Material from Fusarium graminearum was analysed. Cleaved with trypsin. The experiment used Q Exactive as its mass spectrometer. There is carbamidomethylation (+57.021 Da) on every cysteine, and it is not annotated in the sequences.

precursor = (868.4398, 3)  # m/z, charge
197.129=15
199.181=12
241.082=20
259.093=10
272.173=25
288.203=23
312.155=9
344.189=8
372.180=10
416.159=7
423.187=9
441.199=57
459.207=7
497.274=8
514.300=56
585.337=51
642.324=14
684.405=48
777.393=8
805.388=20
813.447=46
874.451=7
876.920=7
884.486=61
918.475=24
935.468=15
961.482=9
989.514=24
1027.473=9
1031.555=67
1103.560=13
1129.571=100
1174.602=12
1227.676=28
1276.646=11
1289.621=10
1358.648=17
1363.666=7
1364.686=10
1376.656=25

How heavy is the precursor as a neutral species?
2602.298 Da, calculated as (m/z − 1.00728) × 3.

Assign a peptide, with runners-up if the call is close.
{"LLYHDYLANADSPVFAEVAPELR": 0.99}

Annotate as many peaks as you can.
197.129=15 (internal-PV)
199.181=12 (a(2))
241.082=20 (unassigned)
259.093=10 (unassigned)
272.173=25 (unassigned)
288.203=23 (y(2))
312.155=9 (unassigned)
344.189=8 (unassigned)
372.180=10 (unassigned)
416.159=7 (internal-YHD)
423.187=9 (unassigned)
441.199=57 (unassigned)
459.207=7 (unassigned)
497.274=8 (y(4)-NH3)
514.300=56 (y(4))
585.337=51 (y(5))
642.324=14 (b(5))
684.405=48 (y(6))
777.393=8 (a(6))
805.388=20 (b(6))
813.447=46 (y(7))
874.451=7 (unassigned)
876.920=7 (unassigned)
884.486=61 (y(8))
918.475=24 (b(7))
935.468=15 (unassigned)
961.482=9 (unassigned)
989.514=24 (b(8))
1027.473=9 (unassigned)
1031.555=67 (y(9))
1103.560=13 (b(9))
1129.571=100 (unassigned)
1174.602=12 (b(10))
1227.676=28 (y(11))
1276.646=11 (unassigned)
1289.621=10 (b(11))
1358.648=17 (b(12)-H2O)
1363.666=7 (unassigned)
1364.686=10 (unassigned)
1376.656=25 (b(12))

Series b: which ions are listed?
b5, b6, b7, b8, b9, b10, b11 and b12.

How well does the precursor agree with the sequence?
The expected m/z is 868.4429, making the error -3.5 ppm.

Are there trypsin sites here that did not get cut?
None.

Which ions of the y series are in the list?
y2, y4, y5, y6, y7, y8, y9 and y11.